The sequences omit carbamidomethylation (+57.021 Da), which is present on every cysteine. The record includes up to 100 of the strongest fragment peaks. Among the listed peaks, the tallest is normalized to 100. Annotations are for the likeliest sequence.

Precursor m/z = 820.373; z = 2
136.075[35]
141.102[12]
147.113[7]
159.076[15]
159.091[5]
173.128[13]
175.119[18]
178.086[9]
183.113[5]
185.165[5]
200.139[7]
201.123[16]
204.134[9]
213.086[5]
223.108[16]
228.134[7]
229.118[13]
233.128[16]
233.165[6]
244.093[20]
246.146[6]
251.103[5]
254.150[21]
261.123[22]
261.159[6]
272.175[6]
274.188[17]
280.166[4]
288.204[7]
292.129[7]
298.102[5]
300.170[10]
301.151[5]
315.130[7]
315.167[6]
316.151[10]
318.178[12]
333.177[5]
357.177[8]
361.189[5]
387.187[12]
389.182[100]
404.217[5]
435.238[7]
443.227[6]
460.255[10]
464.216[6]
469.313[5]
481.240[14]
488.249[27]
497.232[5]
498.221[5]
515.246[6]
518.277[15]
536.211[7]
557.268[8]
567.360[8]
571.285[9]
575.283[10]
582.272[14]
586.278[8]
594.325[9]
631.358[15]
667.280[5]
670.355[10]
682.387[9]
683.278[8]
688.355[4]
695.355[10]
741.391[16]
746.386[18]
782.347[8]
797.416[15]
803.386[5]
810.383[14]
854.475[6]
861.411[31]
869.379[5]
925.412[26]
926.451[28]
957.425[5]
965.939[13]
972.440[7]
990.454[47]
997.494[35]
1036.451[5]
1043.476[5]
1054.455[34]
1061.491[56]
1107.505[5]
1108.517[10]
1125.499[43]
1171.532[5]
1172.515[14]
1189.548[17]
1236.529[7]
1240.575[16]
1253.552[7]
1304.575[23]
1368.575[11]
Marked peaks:
ion	m/z
y1 +R	175.119
y2 +L	288.204
y3 +M[+15.9949]	435.238
y4 +M[+15.9949]	582.272
y5 +I	695.355
y6 +D	810.383
y7 +D	925.412
y8 +E	1054.455
y9 +A	1125.499
y10 +Q	1253.552
y11 +D	1368.575
b2 +AS	159.076
b4 +LD	387.187
b5 +Q	515.246
b6 +A	586.278
y4-CH4SO	518.277
y5-CH4SO	631.358
y6-CH4SO	746.386
y7-CH4SO	861.411
y8-CH4SO	990.454
y8-H2O	1036.451
y9-CH4SO	1061.491
y10-CH4SO	1189.548
y10-NH3	1236.529
y11-CH4SO	1304.575
b3-H2O	254.150
b5-H2O	497.232
b5-NH3	498.221
internal DQA	315.130
internal SLD	316.151
internal LDQ	357.177
Candidate peptides:
1. ASLDQAEDDIM[+15.9949]M[+15.9949]LR - 99%
Chemical formula: C65H110N18O27S2
Calculated mass: 1638.7229 Da
Matched intensity: 40%
Backbone bonds with an ion: 12 of 13
Order not fixed by the main ion series: A1-S2

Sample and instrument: Proteolysis was carried out with trypsin. MS used: Orbitrap Fusion Lumos.